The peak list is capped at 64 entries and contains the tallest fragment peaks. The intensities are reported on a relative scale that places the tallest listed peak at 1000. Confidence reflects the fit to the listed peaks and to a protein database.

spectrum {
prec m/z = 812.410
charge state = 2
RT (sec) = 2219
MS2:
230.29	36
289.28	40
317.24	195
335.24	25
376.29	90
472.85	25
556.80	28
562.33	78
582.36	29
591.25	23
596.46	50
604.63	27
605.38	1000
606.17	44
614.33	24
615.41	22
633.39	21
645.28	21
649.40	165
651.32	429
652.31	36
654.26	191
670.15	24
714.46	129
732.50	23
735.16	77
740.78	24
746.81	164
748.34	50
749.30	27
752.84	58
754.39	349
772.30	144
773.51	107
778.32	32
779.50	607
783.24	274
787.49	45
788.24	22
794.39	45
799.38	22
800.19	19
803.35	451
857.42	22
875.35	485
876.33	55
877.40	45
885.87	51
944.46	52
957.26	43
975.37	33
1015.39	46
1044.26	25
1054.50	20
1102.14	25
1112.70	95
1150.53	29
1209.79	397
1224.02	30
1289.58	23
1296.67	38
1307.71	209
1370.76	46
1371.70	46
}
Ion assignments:
376.29  y1 +K(+229.16)
562.33  y2 +W
649.40  y3 +S
778.32  y4 +E
875.35  y5 +P
1307.71  y9
654.26  y9^2+
317.24  b1 +(+229.16)-S
582.36  b4 +PPA
975.37  b7 +S(+79.97)PE
857.42  y5-H2O
944.46  y6-H3PO4
472.85  y6-H3PO4^2+
1112.70  y8-H3PO4
556.80  y8-H3PO4^2+
1209.79  y9-H3PO4
1289.58  y9-H2O
605.38  y9-H3PO4^2+
651.32  b5-H3PO4
748.34  b6-H3PO4
1150.53  b9-H3PO4
289.28  a1
803.35  p-H2O^2+
652.31  b5-H3PO4 isotope
876.33  y5 isotope
Sequence: (+229.16)-SPPAS(+79.97)PESWK(+229.16) (prob. 0.99)
Modifications: a TMT 6/10/11-plex tag on the N-terminus, phosphorylation on S5 and a TMT 6/10/11-plex tag on K10
Elemental formula: C65[13C]8H113N14[15N]2O23P
Monoisotopic mass: 1622.8111 Da
Backbone bonds with an ion: 7 of 9
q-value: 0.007
Source protein: Chromosome alignment-maintaining phosphoprotein 1 (CHAMP1, Q96JM3)
Residues: 382-391
Organism: Homo sapiens

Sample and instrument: Taxonomy: Homo sapiens. Sample conditions: strain: HEK293T; material: cells; extract: phosphopeptide enrichment (Fe-NTA); fraction: 6. The protease here was trypsin. Spectra were recorded on Orbitrap Fusion Lumos using CID fragmentation. Fragment masses are of low resolution, good to about 0.5 m/z.